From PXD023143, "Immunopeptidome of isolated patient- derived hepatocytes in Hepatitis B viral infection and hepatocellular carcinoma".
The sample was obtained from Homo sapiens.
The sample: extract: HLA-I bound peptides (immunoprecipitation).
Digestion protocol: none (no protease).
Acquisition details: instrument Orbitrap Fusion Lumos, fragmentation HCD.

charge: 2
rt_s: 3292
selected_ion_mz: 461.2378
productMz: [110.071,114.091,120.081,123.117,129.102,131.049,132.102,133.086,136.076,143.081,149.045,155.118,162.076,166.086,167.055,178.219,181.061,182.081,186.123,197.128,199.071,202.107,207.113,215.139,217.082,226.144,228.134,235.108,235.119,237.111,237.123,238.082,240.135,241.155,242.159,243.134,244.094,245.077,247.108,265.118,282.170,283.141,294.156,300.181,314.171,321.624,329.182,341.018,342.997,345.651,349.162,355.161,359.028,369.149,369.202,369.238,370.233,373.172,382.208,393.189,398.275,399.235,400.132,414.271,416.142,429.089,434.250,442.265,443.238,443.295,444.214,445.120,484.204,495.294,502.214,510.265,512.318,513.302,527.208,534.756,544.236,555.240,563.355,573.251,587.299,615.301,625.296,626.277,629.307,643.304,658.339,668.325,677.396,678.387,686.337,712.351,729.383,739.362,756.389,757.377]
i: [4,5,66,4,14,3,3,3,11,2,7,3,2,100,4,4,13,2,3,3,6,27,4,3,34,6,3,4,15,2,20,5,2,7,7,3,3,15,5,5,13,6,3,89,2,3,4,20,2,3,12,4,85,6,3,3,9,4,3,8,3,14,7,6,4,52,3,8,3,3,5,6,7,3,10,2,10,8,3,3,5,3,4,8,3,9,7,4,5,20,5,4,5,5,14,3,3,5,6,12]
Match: DENGKVIF (prob. 99%)
Calculated monoisotopic mass: 920.4603 Da; Error: +0.8 ppm; Share of listed intensity explained: 29%; Measured neutral mass: 920.461 Da
Peak identities: 120.081 = imm(F); 166.086 = y1; 217.082 = a2; 245.077 = b2; 398.275 = internal-GKVI; 399.235 = internal-NGKV; 416.142 = b4; 527.208 = b5-17; 544.236 = b5; 563.355 = y5; 625.296 = b6-18; 626.277 = b6-17; 643.304 = b6; 677.396 = y6; 739.362 = b7-17; 756.389 = b7